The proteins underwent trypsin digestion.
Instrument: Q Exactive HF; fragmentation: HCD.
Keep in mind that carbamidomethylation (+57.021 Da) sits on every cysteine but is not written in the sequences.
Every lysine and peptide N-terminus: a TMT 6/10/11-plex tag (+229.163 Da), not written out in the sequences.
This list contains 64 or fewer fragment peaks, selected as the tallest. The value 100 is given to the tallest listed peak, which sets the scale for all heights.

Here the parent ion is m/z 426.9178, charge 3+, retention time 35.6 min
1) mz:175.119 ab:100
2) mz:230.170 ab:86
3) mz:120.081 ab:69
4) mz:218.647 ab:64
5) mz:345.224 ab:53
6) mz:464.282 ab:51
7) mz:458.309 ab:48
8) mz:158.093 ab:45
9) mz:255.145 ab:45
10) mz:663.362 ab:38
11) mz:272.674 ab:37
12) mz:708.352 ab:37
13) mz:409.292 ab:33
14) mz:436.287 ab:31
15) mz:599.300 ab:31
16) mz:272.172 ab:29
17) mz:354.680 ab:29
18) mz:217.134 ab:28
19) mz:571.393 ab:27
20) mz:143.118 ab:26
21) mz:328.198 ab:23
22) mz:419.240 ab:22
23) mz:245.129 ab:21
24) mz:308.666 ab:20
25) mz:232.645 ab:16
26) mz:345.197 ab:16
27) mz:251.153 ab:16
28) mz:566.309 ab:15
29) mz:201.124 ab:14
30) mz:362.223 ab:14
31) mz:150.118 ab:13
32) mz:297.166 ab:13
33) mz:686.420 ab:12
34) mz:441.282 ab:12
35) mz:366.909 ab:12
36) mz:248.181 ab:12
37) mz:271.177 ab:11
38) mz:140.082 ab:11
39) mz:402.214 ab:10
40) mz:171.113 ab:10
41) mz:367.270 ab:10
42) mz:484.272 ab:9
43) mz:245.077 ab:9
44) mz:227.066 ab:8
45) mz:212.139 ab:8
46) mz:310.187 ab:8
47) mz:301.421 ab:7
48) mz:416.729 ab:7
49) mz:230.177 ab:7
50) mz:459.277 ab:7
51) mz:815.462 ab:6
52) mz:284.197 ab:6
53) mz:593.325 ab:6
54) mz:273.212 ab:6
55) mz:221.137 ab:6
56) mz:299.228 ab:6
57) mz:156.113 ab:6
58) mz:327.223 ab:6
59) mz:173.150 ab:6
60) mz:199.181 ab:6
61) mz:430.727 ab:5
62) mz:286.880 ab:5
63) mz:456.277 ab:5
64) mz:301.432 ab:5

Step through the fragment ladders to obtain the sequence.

A precursor at m/z 426.9178 with charge 3+ means a neutral mass of 1277.732 Da.

y-ion ladder, read starting at the C-terminus, from H2O plus a proton (19.018):
y1 175.119: +156.101 = R
y3 345.224: +170.105 = possibly A + V, or G + L/I (order not shown)
y4 458.309: +113.085 = L/I
y5 571.393: +113.084 = L/I
y6 686.420: +115.027 = D
y7 815.462: +129.042 = E
Taking the last y ion from MH+ leaves 463.28 = possibly A + Y, or F + S, or H + P, after taking off the terminal +229.16 (order not shown)

b series from the N-terminal end, starting value H+ (1.007):
b1 327.223: +326.216 = P with the terminal +229.16
b2 464.282: +137.059 = H
b3 593.325: +129.043 = E
b4 708.352: +115.027 = D

Partial sequence: PHEDLL<170.105>R. Mass does not tell L from I, so L stands for either.

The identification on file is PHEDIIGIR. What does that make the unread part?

170.105: GI, 170.106 by calculation
Peptide mass: 1277.729 Da (calculated).

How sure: 99%
Fragment assignments:
175.12	y1
230.17	cleaved tag
345.22	y3
464.28	b2
458.31	y4
158.09	y1-NH3
708.35	b4
436.29	a2
354.68	b4(2+)
571.39	y5
328.20	y3-NH3
232.65	b2(2+)
297.17	b3(2+)
686.42	y6
441.28	y4-NH3
271.18	y2-NH3
402.21	b5-H2O(2+)
815.46	y7
284.20	int IIG
593.33	b3
299.23	a1
327.22	b1